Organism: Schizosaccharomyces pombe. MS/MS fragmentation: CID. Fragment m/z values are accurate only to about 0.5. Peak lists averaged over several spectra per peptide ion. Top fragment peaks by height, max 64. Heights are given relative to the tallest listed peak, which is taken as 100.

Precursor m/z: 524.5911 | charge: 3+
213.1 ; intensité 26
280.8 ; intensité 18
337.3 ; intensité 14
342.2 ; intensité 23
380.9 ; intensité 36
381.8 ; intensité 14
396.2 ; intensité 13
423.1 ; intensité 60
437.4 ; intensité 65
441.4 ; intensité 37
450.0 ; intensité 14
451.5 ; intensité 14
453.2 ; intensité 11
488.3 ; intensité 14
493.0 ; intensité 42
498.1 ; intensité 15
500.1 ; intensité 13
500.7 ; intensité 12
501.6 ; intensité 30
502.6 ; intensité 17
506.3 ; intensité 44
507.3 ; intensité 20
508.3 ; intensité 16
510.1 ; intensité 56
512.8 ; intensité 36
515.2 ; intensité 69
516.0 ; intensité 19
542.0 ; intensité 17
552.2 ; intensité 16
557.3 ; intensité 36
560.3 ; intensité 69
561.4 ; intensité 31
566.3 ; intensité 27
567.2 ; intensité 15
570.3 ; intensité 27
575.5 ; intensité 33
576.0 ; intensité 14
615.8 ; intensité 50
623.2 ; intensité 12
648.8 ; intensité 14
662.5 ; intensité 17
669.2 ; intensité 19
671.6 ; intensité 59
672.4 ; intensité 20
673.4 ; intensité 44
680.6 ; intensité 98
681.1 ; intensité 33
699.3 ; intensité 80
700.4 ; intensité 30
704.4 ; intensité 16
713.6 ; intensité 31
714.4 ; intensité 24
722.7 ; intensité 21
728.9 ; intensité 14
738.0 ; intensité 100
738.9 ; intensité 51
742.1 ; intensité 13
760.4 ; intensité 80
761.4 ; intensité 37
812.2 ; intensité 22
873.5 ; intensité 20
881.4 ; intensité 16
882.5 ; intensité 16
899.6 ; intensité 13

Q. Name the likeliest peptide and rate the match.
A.
1) PDEVEELSIHFEK (very strong)

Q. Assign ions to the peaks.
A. 423.1 = y3+ +FEK, 560.3 = y4+ +H, 280.8 = y4++, 673.4 = y5+ +I, 337.3 = y5++, 760.4 = y6+ +S, 380.9 = y6++, 873.5 = y7+ +L, 437.4 = y7++, 615.8 = y10++ +VEE, 680.6 = y11++ +E, 738.0 = y12++ +D, 213.1 = b2+ +PD, 342.2 = b3+ +E, 570.3 = b5+ +VE, 699.3 = b6+ +E, 575.5 = b10++, 648.8 = b11++ +F, 713.6 = b12++ +E, 552.2 = b5-H2O+, 881.4 = b8-H2O+, 704.4 = b12-H2O++, 441.4 = b8-H2O++ or b4+, 566.3 = y9++ or b10-H2O++, 561.4 = y4+ isotope, 700.4 = b6+ isotope, 761.4 = y6+ isotope

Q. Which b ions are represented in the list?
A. b2, b3, b5, b6, b10, b11 and b12.